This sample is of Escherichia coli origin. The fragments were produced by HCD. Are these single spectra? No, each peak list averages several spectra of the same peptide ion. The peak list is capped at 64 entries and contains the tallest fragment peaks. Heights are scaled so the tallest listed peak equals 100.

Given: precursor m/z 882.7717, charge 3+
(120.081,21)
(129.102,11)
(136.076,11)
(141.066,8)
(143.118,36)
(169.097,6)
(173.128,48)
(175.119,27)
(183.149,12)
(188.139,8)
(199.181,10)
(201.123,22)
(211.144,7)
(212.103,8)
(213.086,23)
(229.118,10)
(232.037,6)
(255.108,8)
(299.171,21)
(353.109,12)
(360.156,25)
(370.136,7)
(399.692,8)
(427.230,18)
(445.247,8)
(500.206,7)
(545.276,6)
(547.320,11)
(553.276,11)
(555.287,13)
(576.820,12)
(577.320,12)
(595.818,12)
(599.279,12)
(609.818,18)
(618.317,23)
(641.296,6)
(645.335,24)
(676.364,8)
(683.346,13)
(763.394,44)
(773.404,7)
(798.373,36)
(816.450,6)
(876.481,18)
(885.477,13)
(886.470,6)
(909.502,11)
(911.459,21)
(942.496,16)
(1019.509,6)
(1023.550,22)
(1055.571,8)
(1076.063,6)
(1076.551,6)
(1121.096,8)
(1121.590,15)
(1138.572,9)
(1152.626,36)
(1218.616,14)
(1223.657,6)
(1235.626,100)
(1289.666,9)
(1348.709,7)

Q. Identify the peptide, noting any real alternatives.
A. [Carbamidomethyl]-IQQQQDIDNGTLPDFISETASIR
Match confidence: high, 99%

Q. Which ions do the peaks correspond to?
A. y11 = 1235.626, IS-CO internal = 173.128, y7 = 763.394, a1 = 143.118, b6 = 798.373, y1 = 175.119, PDF internal = 360.156, y11++ = 618.317, PD internal = 213.086, IS internal = 201.123, y9 = 1023.550, b2 = 299.171, b7 = 911.459, imm(F) = 120.081, b3 = 427.230, y8 = 876.481, b5 = 683.346, b4 = 555.287, LP-CO internal = 183.149, y5 = 547.320, DI internal = 229.118, y10 = 1138.572, y6 = 676.364, QQQD internal = 500.206, LP internal = 211.144, y12 = 1348.709